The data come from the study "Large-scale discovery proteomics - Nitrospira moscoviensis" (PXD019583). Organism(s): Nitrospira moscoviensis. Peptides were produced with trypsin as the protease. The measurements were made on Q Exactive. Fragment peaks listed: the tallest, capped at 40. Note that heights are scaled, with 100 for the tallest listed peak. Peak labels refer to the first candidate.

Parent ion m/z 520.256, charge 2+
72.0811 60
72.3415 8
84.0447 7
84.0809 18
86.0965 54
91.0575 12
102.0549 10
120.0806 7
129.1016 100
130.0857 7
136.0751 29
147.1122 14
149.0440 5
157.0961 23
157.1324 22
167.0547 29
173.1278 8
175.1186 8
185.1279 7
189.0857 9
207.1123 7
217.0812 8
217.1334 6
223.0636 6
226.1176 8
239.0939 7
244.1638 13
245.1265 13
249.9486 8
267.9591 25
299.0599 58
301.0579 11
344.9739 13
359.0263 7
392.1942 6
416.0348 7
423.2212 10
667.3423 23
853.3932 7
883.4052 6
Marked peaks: 129.1016 a2 | 72.0811 imm(V) | 157.0961 b2 | 667.3423 y5 | 84.0809 imm(K-17) | 147.1122 y1 | 102.0549 imm(E) | 423.2212 y3 | 226.1176 b3-18 | 84.0447 imm(E-18) | 120.0806 imm(F) | 130.0857 y1-17 | 883.4052 y7 | 392.1942 internal-PFF
Peptide call: GVSEPFFEK (firm)
Calculated monoisotopic mass: 1038.5022 Da
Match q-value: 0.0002
Protein match: Sulfide-quinone reductase (sqr, A0A0K2GHC5)
Protein's organism: Nitrospira moscoviensis
Observed mass: 1038.497 Da
Stretches of unproven order: G1-V2, S3-E4, P5-F6, F7-E8